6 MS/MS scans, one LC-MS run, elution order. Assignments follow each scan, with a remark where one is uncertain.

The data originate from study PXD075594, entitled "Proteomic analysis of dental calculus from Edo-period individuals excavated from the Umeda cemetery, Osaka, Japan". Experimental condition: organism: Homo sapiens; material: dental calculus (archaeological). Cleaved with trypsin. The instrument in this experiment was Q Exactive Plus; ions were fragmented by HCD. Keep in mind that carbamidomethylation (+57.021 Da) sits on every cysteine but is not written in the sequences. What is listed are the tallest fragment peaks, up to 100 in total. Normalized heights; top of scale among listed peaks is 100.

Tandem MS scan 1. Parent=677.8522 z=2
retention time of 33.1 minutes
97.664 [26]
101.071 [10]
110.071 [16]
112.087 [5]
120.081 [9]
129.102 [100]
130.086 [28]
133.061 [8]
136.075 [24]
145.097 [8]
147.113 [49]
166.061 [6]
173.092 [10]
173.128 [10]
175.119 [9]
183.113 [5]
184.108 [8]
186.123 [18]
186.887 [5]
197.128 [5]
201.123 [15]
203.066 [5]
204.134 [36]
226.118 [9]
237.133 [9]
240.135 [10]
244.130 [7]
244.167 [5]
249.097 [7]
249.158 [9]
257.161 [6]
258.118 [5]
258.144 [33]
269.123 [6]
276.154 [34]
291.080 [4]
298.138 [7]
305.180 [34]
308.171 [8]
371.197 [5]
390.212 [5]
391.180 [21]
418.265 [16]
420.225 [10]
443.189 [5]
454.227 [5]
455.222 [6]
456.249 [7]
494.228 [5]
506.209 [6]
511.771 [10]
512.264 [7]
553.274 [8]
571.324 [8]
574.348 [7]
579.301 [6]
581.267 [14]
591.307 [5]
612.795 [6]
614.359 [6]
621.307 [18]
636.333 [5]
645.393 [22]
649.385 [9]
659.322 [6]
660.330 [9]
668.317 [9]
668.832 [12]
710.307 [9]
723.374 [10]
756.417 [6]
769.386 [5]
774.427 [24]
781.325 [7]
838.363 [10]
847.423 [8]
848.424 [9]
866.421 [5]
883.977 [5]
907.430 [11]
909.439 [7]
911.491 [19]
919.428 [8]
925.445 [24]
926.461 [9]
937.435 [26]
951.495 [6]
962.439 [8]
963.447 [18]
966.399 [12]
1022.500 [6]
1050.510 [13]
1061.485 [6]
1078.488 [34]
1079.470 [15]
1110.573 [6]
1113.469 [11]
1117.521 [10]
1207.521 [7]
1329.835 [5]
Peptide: LSN[Deamidated]QHEAGVLTGK
Probability: 70%
Runners-up: LSNQ[Deamidated]HEAGVLTGK (confidence 30%)
Localization is not certain.
Explained peaks, assuming the first:
y1-H2O: 129.10
y1: 147.11
y2: 204.13
y3: 305.18
y1-NH3: 130.09
b9: 937.44
y8: 774.43
y7: 645.39
b7^2+: 391.18
y9: 911.49
y12^2+: 621.31
y2-H2O: 186.12
Imm-H: 110.07
y4: 418.27
b2: 201.12
b5: 581.27
b10: 1050.51
Imm-Q: 101.07
a2: 173.13
y10-NH3^2+: 511.77
b8: 838.36
b6: 710.31
a5: 553.27
b9-H2O: 919.43
b3-H2O: 298.14
y9^2+: 456.25
a9: 909.44
y6: 574.35
y12-NH3^2+: 612.80
y8-H2O: 756.42
b2-H2O: 183.11

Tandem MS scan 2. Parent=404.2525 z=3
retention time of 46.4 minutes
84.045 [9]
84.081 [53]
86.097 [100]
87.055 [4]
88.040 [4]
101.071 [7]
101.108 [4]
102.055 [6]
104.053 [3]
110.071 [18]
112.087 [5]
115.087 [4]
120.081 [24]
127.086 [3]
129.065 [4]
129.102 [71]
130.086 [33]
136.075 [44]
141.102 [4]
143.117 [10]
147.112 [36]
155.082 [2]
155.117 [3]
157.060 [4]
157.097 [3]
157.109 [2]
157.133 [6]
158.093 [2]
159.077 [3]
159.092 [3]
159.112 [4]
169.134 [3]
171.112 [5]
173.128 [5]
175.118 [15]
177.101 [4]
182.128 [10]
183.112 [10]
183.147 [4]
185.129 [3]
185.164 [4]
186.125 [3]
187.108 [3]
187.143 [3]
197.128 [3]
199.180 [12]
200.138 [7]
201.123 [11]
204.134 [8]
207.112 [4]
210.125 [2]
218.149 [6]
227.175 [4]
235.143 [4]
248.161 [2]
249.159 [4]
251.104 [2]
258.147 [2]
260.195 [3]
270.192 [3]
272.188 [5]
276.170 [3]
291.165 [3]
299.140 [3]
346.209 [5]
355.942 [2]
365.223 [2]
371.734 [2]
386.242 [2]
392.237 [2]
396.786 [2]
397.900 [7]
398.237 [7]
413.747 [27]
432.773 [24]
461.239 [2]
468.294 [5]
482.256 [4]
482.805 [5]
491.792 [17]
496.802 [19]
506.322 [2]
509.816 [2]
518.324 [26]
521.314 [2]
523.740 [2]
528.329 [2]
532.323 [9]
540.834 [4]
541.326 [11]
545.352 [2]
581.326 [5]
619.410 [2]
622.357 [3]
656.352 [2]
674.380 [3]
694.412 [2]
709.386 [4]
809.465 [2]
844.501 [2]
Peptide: RIPRLLDAGAK selected as M+1
Probability: 99%
Modified residues: none | Elemental formula: C53H96N18O14 | Calculated monoisotopic mass: 1208.7353 Da | Backbone bonds with an ion: 6 of 10 | Order not shown by the fragments: R1-I2, P3-L6
Explained peaks:
Imm-L/I: 86.10
y1-H2O: 129.10
Imm-K-NH3: 84.08
y1: 147.11
y1-NH3: 130.09
y8-NH3^2+: 413.75
y10-H2O^2+: 518.32
b7^2+: 432.77
b9^2+: 496.80
b3-H2O^2+: 175.12
y2-NH3: 201.12
b10^2+: 532.32
y2-H2O: 200.14
parent-NH3^3+: 398.24
y2: 218.15
b8^2+: 468.29
y4: 346.21
Imm-R-NH3: 112.09
Imm-D: 88.04
Imm-K: 101.11
b2: 270.19
b2-NH3^2+: 127.09
b4-NH3: 506.32
y3-NH3: 258.15
b5-NH3: 619.41
y5: 461.24

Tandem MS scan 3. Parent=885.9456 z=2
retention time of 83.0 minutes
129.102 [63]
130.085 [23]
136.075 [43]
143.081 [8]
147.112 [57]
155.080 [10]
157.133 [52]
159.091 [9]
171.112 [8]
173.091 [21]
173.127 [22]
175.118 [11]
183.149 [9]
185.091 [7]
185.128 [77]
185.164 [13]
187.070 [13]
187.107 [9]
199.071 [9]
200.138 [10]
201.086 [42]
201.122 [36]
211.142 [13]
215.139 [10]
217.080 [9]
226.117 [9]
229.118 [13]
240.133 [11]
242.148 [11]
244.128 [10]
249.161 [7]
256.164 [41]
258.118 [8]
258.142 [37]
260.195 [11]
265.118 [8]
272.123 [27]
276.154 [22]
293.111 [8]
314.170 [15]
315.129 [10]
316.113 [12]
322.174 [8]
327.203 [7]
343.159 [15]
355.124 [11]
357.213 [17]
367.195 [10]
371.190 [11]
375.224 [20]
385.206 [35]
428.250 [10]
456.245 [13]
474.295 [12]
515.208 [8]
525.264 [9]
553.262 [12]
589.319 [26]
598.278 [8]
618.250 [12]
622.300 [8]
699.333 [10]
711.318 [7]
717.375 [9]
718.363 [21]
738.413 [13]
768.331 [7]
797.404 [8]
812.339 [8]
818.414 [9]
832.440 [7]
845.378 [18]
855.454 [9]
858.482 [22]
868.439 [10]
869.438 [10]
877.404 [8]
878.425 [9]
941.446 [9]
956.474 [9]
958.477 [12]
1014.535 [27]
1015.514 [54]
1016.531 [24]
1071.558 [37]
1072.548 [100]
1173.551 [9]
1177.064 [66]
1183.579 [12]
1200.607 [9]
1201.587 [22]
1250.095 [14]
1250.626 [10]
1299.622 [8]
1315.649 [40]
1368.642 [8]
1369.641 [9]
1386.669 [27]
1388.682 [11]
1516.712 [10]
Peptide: ALAEANEGPSLQ[Deamidated]DVVEK
Probability: 95%
Modified residues: deamidation on Q12 | Elemental formula: C75H123N19O30 | Calculated monoisotopic mass: 1769.8683 Da | Backbone bonds with an ion: 13 of 16 | Order not shown by the fragments: A1-L2, P9-L11
Explained peaks:
y10: 1072.55
b2: 185.13
y1-H2O: 129.10
y1: 147.11
y9: 1015.51
a2: 157.13
internal AE: 201.09
b3: 256.16
y12: 1315.65
y2-H2O: 258.14
internal SL: 201.12
b4: 385.21
internal AEA: 272.12
y13: 1386.67
y5: 589.32
y1-NH3: 130.09
internal SL-CO: 173.13
y2: 276.15
y11: 1201.59
internal AE-CO: 173.09
y6: 718.36
y3: 375.22
y3-H2O: 357.21
internal LAE: 314.17
b5: 456.25
internal EG: 187.07
internal VE: 229.12
y4: 474.30
y11-H2O: 1183.58
b6-NH3: 553.26
b7: 699.33
b4-H2O: 367.20
a5: 428.25
internal GP: 155.08
internal EAN: 315.13
y13-NH3: 1369.64
y13-H2O: 1368.64
internal PS: 185.09

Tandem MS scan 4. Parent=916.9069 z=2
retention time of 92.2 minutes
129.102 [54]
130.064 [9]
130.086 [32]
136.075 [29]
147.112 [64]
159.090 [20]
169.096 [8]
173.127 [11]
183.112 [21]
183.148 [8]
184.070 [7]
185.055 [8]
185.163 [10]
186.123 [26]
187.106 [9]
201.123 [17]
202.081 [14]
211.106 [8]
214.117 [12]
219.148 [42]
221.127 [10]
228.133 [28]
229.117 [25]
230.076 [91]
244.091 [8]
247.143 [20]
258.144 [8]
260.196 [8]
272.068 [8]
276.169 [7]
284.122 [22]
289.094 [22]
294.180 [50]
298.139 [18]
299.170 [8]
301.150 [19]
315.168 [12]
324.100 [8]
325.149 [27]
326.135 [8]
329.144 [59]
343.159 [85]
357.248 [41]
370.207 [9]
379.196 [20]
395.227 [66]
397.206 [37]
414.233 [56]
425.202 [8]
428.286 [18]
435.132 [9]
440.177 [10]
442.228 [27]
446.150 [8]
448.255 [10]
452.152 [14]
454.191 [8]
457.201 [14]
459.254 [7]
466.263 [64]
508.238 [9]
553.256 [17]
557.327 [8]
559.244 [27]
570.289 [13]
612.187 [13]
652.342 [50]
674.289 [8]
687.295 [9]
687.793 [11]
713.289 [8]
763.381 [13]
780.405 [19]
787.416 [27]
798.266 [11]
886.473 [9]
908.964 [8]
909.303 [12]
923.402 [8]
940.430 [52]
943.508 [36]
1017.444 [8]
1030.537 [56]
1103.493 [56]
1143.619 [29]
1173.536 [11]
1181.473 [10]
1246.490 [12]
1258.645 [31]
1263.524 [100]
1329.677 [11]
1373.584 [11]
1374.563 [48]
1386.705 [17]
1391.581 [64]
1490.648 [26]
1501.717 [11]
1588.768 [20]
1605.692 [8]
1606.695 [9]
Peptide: LN[Deamidated]NVQCYCQWATFK
Probability: 70%
Runners-up: LNN[Deamidated]VQCYCQWATFK (confidence 25%)
Localization is not certain.
Explained peaks, assuming the first:
y9: 1263.52
internal N[Deamidated]N: 230.08
b3: 343.16
y3: 395.23
y4: 466.26
y1: 147.11
y10: 1391.58
internal N[Deamidated]NV: 329.14
y8: 1103.49
a4: 414.23
y1-H2O: 129.10
y7: 940.43
y2: 294.18
y5: 652.34
y10-NH3: 1374.56
y1-NH3: 130.09
Imm-Y: 136.08
internal VQ: 228.13
b4: 442.23
b3-H2O: 325.15
internal NV-CO: 186.12
y11: 1490.65
b2: 229.12
internal QC: 289.09
Imm-W: 159.09
y6: 780.41
a2: 201.12
b5-NH3: 553.26
internal N[Deamidated]NVQ: 457.20
internal N[Deamidated]N-CO: 202.08
b5: 570.29
y6-NH3: 763.38
internal QCYC: 612.19
y9-NH3: 1246.49
a3: 315.17
internal NV: 214.12
y10-H2O^2+ isotope: 687.79
b9: 1181.47
y4-H2O: 448.26
y10-H2O^2+: 687.30
b3-NH3: 326.14
b2-H2O: 211.11
internal CY: 324.10
b4-NH3: 425.20
y7-NH3: 923.40
b6-NH3: 713.29
y2-H2O: 276.17

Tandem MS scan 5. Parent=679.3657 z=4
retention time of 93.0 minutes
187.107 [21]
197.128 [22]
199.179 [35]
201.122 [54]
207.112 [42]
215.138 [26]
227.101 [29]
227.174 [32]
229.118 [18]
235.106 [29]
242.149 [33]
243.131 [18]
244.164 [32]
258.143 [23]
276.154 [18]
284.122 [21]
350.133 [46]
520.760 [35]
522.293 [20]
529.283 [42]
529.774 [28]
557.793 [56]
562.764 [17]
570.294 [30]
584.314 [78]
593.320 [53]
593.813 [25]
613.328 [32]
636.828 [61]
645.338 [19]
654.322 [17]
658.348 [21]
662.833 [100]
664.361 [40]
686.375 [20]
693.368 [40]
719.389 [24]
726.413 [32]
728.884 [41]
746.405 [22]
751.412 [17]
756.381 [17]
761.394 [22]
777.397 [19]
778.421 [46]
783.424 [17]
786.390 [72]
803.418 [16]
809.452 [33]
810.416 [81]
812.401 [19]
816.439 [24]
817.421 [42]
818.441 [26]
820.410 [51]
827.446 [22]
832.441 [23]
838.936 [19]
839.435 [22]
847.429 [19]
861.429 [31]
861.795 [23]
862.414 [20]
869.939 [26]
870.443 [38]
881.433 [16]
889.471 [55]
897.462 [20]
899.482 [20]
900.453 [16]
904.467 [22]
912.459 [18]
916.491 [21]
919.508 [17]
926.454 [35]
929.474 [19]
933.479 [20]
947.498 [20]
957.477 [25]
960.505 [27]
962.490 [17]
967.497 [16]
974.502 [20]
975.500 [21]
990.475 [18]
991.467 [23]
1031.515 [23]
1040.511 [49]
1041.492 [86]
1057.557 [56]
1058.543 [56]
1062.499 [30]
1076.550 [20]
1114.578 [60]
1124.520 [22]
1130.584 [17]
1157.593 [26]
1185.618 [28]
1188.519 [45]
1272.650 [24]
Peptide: LREANPEFTVVALSAGPAGSEEALRK selected as M+2
Probability: 99%
Modified residues: none | Elemental formula: C118H194N34O39 | Calculated monoisotopic mass: 2711.4242 Da | Backbone bonds with an ion: 13 of 25 | Order not shown by the fragments: L1-N5, P6-E7, T9-V10, S20-K26
Explained peaks:
b9-NH3: 1041.49
b7: 810.42
b5: 584.31
y13^2+: 636.83
y11: 1114.58
y10: 1057.56
y11^2+: 557.79
y8: 889.47
y12^2+: 593.32
b9-H2O: 1040.51
y16^2+: 778.42
y10^2+: 529.28
y15^2+: 728.88
b12^2+: 664.36
y14^2+: 693.37
b9-H2O^2+: 520.76
b10-H2O^2+: 570.29
y12: 1185.62
y9: 960.51
b10: 1157.59
b8: 957.48
y13: 1272.65
y7: 832.44
b20-H2O^2+: 975.50

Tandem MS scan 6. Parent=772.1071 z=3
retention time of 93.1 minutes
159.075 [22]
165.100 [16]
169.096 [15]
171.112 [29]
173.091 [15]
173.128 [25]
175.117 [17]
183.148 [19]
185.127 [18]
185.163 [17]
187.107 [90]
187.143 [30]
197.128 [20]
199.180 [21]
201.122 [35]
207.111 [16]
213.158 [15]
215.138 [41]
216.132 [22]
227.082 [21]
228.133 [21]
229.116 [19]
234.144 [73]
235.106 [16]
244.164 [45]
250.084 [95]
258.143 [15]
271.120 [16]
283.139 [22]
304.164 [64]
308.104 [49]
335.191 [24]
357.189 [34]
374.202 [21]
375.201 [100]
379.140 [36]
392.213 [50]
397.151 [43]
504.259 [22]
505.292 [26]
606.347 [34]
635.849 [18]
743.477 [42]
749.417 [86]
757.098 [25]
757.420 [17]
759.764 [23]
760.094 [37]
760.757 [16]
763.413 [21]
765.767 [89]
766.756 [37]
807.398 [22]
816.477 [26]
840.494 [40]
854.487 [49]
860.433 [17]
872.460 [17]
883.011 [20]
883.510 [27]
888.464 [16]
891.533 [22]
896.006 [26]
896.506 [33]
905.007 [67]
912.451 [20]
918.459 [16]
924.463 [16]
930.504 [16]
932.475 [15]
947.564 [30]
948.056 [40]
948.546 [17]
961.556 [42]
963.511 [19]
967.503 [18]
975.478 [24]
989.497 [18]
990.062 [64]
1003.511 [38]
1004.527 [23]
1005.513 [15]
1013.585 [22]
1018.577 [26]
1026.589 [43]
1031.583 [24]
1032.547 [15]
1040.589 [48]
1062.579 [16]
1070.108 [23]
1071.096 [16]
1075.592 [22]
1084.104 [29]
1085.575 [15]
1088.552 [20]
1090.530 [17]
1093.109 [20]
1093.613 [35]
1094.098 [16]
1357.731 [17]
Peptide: MRGIILAGGSGTRLNPITLGTSK selected as M+1
Probability: 90%
Modified residues: none | Elemental formula: C99H177N31O30S | Calculated monoisotopic mass: 2312.2998 Da | Backbone bonds with an ion: 10 of 22 | Order not shown by the fragments: M1-R2, I4-R13, L14-N15, P16-I17
Explained peaks:
parent-H2O^3+: 765.77
b15^2+: 749.42
y2: 234.14
b18^2+: 905.01
b20^2+: 990.06
y4: 392.21
b17^2+: 854.49
b21^2+: 1040.59
y10-NH3: 1026.59
b19^2+: 961.56
y6: 606.35
b18-NH3^2+: 896.51
b22^2+: 1084.10
y5: 505.29
b18-H2O^2+: 896.01
y8: 816.48
b21-H2O^2+: 1031.58
y3: 335.19
y21^2+: 1013.59
b22-NH3^2+: 1075.59
y2-H2O: 216.13
y4-H2O: 374.20
b13^2+: 635.85
b2-NH3: 271.12
b3^2+: 173.09